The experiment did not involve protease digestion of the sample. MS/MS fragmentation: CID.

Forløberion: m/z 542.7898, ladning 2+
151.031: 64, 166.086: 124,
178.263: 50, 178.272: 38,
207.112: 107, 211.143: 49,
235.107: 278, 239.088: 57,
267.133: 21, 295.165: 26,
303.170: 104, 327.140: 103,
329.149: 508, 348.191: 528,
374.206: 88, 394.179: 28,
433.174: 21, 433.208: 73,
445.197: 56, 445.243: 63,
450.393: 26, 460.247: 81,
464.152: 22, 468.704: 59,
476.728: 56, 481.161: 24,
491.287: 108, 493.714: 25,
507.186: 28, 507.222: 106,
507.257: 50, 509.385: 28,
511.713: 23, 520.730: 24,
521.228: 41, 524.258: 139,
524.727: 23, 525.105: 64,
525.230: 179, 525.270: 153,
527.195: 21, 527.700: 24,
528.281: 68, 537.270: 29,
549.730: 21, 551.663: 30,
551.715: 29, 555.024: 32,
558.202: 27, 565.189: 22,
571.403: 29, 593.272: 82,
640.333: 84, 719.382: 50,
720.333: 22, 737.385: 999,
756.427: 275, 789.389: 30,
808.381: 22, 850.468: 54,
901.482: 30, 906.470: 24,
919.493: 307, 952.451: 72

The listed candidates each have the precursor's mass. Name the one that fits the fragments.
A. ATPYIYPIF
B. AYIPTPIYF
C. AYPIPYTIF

B, AYIPTPIYF. Matching b and y ions: 3 for A, 10 for B and 6 for C.

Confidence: very strong
Matched peaks: 166.086: y1, 207.112: a2, 211.143: internal IP, 235.107: b2, 329.149: y2, 348.191: b3, 374.206: internal YIP, 445.243: b4, 528.281: b5-H2O, 640.333: y5, 737.385: y6, 756.427: b7, 850.468: y7, 901.482: b8-H2O, 919.493: b8